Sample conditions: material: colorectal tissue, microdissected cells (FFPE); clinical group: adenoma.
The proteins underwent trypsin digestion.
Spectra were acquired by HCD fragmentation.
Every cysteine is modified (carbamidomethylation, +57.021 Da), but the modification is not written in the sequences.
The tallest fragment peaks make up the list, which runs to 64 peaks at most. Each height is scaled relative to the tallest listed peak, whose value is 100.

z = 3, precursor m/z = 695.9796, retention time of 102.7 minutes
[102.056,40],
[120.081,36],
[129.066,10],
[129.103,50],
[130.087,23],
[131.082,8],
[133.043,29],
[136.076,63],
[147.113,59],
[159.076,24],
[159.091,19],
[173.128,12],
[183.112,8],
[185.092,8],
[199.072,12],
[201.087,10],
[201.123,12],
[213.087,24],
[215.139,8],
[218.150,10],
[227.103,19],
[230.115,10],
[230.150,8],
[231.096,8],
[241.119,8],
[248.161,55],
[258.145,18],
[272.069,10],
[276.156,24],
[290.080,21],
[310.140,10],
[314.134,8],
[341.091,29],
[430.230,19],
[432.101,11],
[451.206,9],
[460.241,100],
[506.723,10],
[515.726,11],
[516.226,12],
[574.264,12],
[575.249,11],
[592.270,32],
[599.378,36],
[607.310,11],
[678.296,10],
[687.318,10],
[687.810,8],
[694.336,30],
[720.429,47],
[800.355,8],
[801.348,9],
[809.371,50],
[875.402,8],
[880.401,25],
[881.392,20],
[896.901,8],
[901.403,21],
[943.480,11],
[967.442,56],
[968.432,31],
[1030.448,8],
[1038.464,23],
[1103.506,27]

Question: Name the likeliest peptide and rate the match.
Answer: QFTQSPETEASADSFPDTK - 98%

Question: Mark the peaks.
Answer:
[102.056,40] imm(E),
[120.081,36] imm(F),
[129.066,10] ?,
[129.103,50] y1-H2O,
[130.087,23] y1-NH3,
[131.082,8] int. AS-CO,
[133.043,29] ?,
[136.076,63] ?,
[147.113,59] y1,
[159.076,24] int. AS,
[159.091,19] ?,
[173.128,12] ?,
[183.112,8] ?,
[185.092,8] int. SP,
[199.072,12] ?,
[201.087,10] int. EA,
[201.123,12] ?,
[213.087,24] int. PD,
[215.139,8] ?,
[218.150,10] ?,
[227.103,19] int. PE,
[230.115,10] int. TQ,
[230.150,8] y2-H2O,
[231.096,8] int. ET,
[241.119,8] ?,
[248.161,55] y2,
[258.145,18] ?,
[272.069,10] ?,
[276.156,24] ?,
[290.080,21] ?,
[310.140,10] ?,
[314.134,8] int. SPE,
[341.091,29] ?,
[430.230,19] ?,
[432.101,11] ?,
[451.206,9] ?,
[460.241,100] y4,
[506.723,10] ?,
[515.726,11] ?,
[516.226,12] ?,
[574.264,12] b5-H2O,
[575.249,11] b5-NH3,
[592.270,32] b5,
[599.378,36] ?,
[607.310,11] y5,
[678.296,10] ?,
[687.318,10] ?,
[687.810,8] ?,
[694.336,30] y6,
[720.429,47] ?,
[800.355,8] b7-H2O,
[801.348,9] b7-NH3,
[809.371,50] y7,
[875.402,8] ?,
[880.401,25] y8,
[881.392,20] ?,
[896.901,8] y17-H2O++,
[901.403,21] b8-H2O,
[943.480,11] ?,
[967.442,56] y9,
[968.432,31] ?,
[1030.448,8] b9-H2O,
[1038.464,23] y10,
[1103.506,27] ?

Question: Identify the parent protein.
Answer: Synemin (SYNM, O15061), residues 649 to 667.